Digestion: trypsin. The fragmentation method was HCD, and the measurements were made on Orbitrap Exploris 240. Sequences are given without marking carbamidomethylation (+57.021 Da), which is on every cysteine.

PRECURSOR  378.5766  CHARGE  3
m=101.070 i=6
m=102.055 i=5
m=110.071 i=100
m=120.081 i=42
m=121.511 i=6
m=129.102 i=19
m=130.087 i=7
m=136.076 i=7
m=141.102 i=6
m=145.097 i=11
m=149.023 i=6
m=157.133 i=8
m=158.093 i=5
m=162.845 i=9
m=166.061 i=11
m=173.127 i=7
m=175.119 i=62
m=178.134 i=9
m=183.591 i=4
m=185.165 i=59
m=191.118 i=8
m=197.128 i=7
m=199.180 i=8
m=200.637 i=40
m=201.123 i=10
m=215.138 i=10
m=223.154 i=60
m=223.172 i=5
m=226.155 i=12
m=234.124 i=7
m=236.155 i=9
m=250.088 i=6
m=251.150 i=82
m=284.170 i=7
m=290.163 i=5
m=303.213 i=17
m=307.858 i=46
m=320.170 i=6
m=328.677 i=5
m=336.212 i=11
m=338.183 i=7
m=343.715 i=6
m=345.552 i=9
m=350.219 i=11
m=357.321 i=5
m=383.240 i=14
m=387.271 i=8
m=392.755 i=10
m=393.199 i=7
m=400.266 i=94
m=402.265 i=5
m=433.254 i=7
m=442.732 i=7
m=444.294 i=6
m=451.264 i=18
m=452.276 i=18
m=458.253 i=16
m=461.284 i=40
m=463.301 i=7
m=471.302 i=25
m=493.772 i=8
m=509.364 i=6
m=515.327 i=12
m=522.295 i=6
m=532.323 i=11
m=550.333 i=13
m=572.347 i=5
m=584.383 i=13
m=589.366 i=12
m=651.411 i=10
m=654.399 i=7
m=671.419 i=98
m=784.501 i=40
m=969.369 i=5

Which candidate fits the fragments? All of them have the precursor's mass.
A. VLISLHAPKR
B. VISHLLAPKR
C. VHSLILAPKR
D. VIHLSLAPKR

Answer: D (VIHLSLAPKR).

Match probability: 99%
Ion assignments: {"175.119": "y1", "303.213": "y2", "400.266": "y3", "200.637": "y3++", "471.302": "y4", "236.155": "y4++", "584.383": "y5", "671.419": "y6", "336.212": "y6++", "784.501": "y7", "392.755": "y7++", "461.284": "y8++", "307.858": "y8+++", "345.552": "y9+++", "350.219": "b3", "463.301": "b4", "550.333": "b5", "158.093": "y1-NH3", "383.240": "y3-NH3", "452.276": "y8-H2O++", "532.323": "b5-H2O", "185.165": "a2", "173.127": "internal-LS-CO", "201.123": "internal-LS", "223.154": "internal-IH-CO", "226.155": "internal-PK", "251.150": "internal-IH", "320.170": "internal-HLS-H2O", "338.183": "internal-HLS", "451.264": "internal-IHLS", "110.071": "imm H"}